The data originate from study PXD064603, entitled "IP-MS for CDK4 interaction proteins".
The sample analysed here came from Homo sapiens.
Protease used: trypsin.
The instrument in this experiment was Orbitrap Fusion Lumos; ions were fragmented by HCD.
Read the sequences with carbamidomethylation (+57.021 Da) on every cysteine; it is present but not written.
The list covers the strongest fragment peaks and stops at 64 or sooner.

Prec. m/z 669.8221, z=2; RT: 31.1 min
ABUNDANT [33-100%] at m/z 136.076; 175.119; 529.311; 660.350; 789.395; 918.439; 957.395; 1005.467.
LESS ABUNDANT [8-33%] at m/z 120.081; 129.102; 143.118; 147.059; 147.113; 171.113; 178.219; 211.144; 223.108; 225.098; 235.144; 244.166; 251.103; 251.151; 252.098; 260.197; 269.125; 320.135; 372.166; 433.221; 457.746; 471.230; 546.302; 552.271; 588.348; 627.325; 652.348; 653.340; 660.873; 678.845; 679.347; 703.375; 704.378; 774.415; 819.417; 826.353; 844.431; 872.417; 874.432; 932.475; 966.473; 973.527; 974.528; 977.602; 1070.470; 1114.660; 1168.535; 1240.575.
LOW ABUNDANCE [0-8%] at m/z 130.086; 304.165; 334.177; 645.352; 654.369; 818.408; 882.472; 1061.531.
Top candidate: GIYSEEMPSVAR [0.99]
Formula: C57H91N15O20S
Calculated monoisotopic mass: 1337.6286 Da
Share of listed intensity explained: 42%
Bond coverage: 7 of 11
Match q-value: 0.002
Organism: Homo sapiens
Ions assigned: 136.076 [Y immonium] | 143.118 [a2] | 171.113 [b2] | 175.119 [y1] | 223.108 [int YS-28] | 251.103 [int YS] | 334.177 [b3] | 529.311 [y5] | 660.350 [y6] | 789.395 [y7] | 918.439 [y8] | 1005.467 [y9] | 1168.535 [y10]